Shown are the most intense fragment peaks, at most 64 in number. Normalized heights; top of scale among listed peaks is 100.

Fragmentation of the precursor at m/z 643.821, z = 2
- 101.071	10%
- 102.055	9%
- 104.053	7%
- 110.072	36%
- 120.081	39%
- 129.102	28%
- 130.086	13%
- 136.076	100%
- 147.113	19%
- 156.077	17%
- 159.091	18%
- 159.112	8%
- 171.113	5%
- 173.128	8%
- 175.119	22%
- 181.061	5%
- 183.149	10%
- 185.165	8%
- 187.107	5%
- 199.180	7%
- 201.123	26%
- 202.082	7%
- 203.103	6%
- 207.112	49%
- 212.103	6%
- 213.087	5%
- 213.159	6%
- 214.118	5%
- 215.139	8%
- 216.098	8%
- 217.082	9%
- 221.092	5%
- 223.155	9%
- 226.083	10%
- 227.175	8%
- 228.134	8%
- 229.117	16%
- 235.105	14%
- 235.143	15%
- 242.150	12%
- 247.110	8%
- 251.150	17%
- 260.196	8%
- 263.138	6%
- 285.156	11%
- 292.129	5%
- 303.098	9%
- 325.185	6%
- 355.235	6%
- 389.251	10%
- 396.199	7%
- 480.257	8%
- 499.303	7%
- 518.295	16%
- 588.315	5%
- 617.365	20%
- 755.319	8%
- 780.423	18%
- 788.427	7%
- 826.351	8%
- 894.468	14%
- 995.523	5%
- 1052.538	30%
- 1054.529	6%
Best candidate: AYGTNYVETLR
Posterior probability: 99%
Mods: none
Chemical formula: C57H87N15O19
Calculated mass: 1285.6303 Da
Matched intensity: 37%
Cleavages seen: 8 of 10
From protein: Cilia- and flagella-associated protein 20 (Bug22, Q9VKV8)
Position in protein: 143-153
Residues the ladder does not order: A1-Y2, T9-L10
Annotated peaks:
175.12,y1
389.25,y3
518.30,y4
617.37,y5
780.42,y6
894.47,y7
995.52,y8
1052.54,y9
235.11,b2
292.13,b3
207.11,a2
102.06,immonium E
136.08,immonium Y

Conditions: The sample under study is from Drosophila melanogaster. Enzymatic digestion was performed using trypsin. Recorded with HCD fragmentation (instrument: Q Exactive).